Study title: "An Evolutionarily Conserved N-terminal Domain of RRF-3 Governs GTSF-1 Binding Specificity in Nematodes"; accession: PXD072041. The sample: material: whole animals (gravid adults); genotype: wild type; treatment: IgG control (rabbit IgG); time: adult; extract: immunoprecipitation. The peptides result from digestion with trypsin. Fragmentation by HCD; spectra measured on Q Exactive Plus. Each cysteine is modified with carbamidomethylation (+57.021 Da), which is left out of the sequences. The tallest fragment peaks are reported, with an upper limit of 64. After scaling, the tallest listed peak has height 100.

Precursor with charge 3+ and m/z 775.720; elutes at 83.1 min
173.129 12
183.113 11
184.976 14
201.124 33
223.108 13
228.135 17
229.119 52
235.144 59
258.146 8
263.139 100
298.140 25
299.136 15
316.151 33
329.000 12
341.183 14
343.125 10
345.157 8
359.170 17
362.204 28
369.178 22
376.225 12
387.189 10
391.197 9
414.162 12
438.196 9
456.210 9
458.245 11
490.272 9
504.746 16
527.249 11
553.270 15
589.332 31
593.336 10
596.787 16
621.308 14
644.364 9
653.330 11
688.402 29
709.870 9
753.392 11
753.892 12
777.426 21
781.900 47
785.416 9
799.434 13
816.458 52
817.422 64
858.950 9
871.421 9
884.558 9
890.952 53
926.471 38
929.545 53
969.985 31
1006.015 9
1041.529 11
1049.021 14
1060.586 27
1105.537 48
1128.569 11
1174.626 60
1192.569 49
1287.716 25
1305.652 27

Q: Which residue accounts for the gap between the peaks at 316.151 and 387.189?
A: The two peaks differ by 71.038; this matches alanine (A), residue mass 71.037.

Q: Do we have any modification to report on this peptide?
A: Yes. What should be reported: oxidation on M20.

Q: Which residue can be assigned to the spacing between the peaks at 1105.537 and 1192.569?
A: Here the gap is 87.032, a match for serine (S) with its residue mass of 87.032.

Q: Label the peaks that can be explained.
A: 593.336 [y5], 871.421 [y7 +YD], 504.746 [y8^2 +H], 1105.537 [y9 +P], 553.270 [y9^2], 1192.569 [y10 +S], 596.787 [y10^2], 1305.652 [y11 +I], 653.330 [y11^2], 709.870 [y12^2 +I], 753.392 [y13^2 +S], 781.900 [y14^2 +G], 817.422 [y15^2 +A], 890.952 [y16^2 +F], 926.471 [y17^2 +A], 969.985 [y18^2 +S], 1049.021 [y20^2 +SA], 229.119 [b2 +LD], 316.151 [b3 +S], 387.189 [b4 +A], 644.364 [y6-CH4SO], 1128.569 [y10-CH4SO], 785.416 [y15-CH4SO^2], 858.950 [y16-CH4SO^2], 298.140 [b3-H2O], 369.178 [b4-H2O], 456.210 [b5-H2O], 527.249 [b6-H2O], 201.124 [a2], 258.146 [GSI internal], 753.892 [y13^2+i]

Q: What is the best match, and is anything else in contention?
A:
#1 LDSASAFAGSIISPHYDSLM(ox)VK	firm

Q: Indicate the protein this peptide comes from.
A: pyruvate carboxylase (WBGene00118450, A0A2A6BWF1, Pristionchus pacificus), residues 1038 to 1059.

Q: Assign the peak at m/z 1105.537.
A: The peak at m/z 1105.537 is the ion y9, which here means the last 9 residues (PHYDSLMVK), charge 1+.

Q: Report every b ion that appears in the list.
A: b2, b3 and b4.